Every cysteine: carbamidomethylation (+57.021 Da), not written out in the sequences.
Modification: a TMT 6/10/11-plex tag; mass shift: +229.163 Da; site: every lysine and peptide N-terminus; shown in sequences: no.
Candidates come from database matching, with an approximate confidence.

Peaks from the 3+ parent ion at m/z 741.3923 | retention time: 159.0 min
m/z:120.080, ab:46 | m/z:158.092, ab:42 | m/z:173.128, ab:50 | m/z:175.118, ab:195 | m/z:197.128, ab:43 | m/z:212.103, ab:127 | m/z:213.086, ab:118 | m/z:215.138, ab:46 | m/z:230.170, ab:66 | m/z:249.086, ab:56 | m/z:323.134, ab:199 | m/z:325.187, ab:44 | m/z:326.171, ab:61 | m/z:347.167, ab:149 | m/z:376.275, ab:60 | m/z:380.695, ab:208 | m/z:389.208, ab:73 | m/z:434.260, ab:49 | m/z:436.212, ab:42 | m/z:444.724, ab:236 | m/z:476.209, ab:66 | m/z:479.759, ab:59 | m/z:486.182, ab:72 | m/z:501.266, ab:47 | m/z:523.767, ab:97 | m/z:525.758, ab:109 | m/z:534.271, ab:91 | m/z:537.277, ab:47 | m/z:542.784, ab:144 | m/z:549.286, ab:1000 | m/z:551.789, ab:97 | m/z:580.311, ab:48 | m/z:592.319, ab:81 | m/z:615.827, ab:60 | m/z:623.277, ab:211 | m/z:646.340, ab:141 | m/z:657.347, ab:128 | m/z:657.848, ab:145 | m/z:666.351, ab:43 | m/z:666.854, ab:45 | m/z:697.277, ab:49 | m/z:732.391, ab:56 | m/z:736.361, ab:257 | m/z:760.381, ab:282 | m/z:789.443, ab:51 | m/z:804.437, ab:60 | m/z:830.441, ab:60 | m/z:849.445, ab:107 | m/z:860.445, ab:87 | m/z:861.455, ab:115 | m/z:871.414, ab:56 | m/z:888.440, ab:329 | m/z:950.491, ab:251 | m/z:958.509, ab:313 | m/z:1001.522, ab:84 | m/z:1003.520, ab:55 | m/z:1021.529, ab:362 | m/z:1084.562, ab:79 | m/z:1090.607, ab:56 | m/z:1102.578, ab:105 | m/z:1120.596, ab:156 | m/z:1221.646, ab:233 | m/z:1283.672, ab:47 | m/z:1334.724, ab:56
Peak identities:
175.12,y1
347.17,y3
476.21,y4
623.28,y5
736.36,y6
849.45,y7
950.49,y8
1021.53,y9
1120.60,y10
1221.65,y11
1334.72,y12
434.26,b2
549.29,b3
646.34,b4
760.38,b5
888.44,b6
1001.52,b7
1102.58,b8
158.09,y1-NH3
1003.52,y9-H2O
871.41,b6-NH3
1084.56,b8-H2O
732.39,a5
860.45,a6
197.13,internal LT-H2O
212.10,internal PN
213.09,internal DP
215.14,internal LT
120.08,imm(F)
230.17,tag ion
Candidate sequences:
1) GFDPNQLTVATLLFEGDR	99%
Mods: only the fixed ones
Formula: C97[13C]4H157N24[15N]O31
Theoretical neutral mass: 2221.1582 Da
Precursor mass error: -1.4 ppm
Share of listed intensity explained: 61%
Backbone bonds with an ion: 15 of 17
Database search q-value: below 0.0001
Source protein: Alkylglycerone-phosphate synthase (AGPS, A0ABI7ZJ06)
Location: 514-531
Precursor neutral mass: 2221.155 Da
Order not fixed by the main ion series: G1-F2, G16-D17

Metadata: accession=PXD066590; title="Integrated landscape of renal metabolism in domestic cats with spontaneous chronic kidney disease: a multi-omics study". Sample organism: Felis catus. Conditions of this sample: material: kidney cortex. Digest: trypsin. Measurements were performed with Orbitrap Fusion Lumos as the instrument.